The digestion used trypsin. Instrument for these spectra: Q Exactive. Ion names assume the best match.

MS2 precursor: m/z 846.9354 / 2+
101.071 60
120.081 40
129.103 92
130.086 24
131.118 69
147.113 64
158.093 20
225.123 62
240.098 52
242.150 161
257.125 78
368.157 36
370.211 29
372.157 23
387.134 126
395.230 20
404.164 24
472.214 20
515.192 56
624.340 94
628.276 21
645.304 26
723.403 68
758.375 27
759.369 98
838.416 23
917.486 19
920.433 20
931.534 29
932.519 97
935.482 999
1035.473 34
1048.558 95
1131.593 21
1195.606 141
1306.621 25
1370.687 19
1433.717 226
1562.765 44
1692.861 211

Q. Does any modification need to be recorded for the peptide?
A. Yes; oxidation on M5.

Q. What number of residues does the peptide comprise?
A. It contains 14 residues.

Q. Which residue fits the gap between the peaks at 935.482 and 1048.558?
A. The gap is 113.076, which matches leucine or isoleucine (L/I), residue mass 113.084.

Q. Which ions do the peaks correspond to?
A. 147.113 [y1] | 395.230 [y3] | 624.340 [y5] | 723.403 [y6] | 838.416 [y7] | 935.482 [y8] | 1048.558 [y9] | 1195.606 [y10] | 242.150 [b2] | 370.211 [b3] | 645.304 [b5] | 758.375 [b6] | 129.103 [y1-H2O] | 130.086 [y1-NH3] | 917.486 [y8-H2O] | 1306.621 [y11-NH3] | 1433.717 [y12-H2O] | 1562.765 [y13-NH3] | 225.123 [b2-NH3] | 628.276 [b5-NH3] | 1692.861 [precursor] | 257.125 [internal QQ] | 101.071 [Imm-Q] | 120.081 [Imm-F]

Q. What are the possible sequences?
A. LQQQM[Oxidation]IPDVTQTFK (very strong)